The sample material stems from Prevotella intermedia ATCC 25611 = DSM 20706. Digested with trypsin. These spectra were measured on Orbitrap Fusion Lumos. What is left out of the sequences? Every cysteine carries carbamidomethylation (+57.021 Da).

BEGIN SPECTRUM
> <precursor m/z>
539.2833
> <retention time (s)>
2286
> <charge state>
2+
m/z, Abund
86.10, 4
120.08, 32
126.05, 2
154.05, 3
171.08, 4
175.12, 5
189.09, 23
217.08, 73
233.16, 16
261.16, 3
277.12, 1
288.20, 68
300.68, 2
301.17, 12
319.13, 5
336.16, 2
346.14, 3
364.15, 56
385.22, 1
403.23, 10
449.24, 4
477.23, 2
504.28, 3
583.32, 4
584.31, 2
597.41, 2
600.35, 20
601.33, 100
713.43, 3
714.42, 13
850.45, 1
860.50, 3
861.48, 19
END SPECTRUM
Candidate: SEFIPTN[Deamidated]LR (99%)
Mass error: +1.7 ppm; Cleavages seen: 7 of 8; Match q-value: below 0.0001; Measured neutral mass: 1076.552 Da; Order taken from the database: S1-E2
Explained peaks: y5 (601.33), b2 (217.08), y2 (288.20), b3 (364.15), F immonium (120.08), a2 (189.09), y7 (861.48), FI-CO internal (233.16), y6 (714.42), y5 2+ (301.17), y3 (403.23), y1 (175.12), L/I immonium (86.10), y5-H2O (583.32), a4 (449.24), FI internal (261.16), y4 (504.28), b3-H2O (346.14), a3 (336.16), y5-NH3 (584.31), b4 (477.23), EF internal (277.12), y3-H2O (385.22)